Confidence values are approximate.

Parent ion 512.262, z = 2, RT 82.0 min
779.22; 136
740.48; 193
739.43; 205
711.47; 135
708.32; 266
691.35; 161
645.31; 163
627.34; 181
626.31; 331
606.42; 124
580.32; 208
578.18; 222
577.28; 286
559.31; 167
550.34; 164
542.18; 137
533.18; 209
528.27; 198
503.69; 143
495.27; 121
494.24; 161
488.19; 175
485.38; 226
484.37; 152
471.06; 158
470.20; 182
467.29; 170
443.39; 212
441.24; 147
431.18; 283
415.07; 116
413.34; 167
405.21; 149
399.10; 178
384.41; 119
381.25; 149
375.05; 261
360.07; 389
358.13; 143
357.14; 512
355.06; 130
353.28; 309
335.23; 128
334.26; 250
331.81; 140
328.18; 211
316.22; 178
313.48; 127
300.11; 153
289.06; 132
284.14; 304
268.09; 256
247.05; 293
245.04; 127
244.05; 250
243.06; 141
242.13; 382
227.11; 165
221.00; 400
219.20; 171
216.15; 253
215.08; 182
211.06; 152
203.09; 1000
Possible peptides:
1. GYLQDMLAL	probable, 95%
Modifications: none; Calculated monoisotopic mass: 1022.5107 Da; Share of listed intensity explained: 19%; Bond coverage: 5 of 8; Observed mass: 1022.509 Da; Peptide ends: one end was not made by the enzyme; Order taken from the database: G1-Y2, Q4-D5, A8-L9
Peak labels:
779.22; 136 <?>
740.48; 193 <?>
739.43; 205 <?>
711.47; 135 <?>
708.32; 266 <b6>
691.35; 161 <?>
645.31; 163 <?>
627.34; 181 <?>
626.31; 331 <?>
606.42; 124 <?>
580.32; 208 <?>
578.18; 222 <?>
577.28; 286 <b5>
559.31; 167 <b5-18>
550.34; 164 <?>
542.18; 137 <?>
533.18; 209 <?>
528.27; 198 <?>
503.69; 143 <?>
495.27; 121 <?>
494.24; 161 <?>
488.19; 175 <?>
485.38; 226 <?>
484.37; 152 <?>
471.06; 158 <?>
470.20; 182 <?>
467.29; 170 <?>
443.39; 212 <?>
441.24; 147 <?>
431.18; 283 <?>
415.07; 116 <?>
413.34; 167 <?>
405.21; 149 <?>
399.10; 178 <?>
384.41; 119 <?>
381.25; 149 <?>
375.05; 261 <?>
360.07; 389 <?>
358.13; 143 <?>
357.14; 512 <?>
355.06; 130 <?>
353.28; 309 <?>
335.23; 128 <?>
334.26; 250 <b3>
331.81; 140 <?>
328.18; 211 <?>
316.22; 178 <y3 or b3-18>
313.48; 127 <?>
300.11; 153 <?>
289.06; 132 <?>
284.14; 304 <?>
268.09; 256 <?>
247.05; 293 <?>
245.04; 127 <?>
244.05; 250 <?>
243.06; 141 <?>
242.13; 382 <?>
227.11; 165 <?>
221.00; 400 <b2>
219.20; 171 <?>
216.15; 253 <?>
215.08; 182 <?>
211.06; 152 <?>
203.09; 1000 <y2>

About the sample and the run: Sample species: Arabidopsis thaliana. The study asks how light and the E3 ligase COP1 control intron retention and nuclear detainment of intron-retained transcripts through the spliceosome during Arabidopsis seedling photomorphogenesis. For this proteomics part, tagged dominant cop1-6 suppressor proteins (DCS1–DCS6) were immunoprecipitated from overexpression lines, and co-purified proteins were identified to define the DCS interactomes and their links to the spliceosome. Recorded for this sample: genotype: DCS6 overexpression (YFP tag); treatment: immunoprecipitation bait DCS6 (YFP tag). Proteins were digested with trypsin. MS2 spectra: HCD, acquired on Orbitrap Fusion. Fragment masses are of low resolution, good to about 0.5 m/z.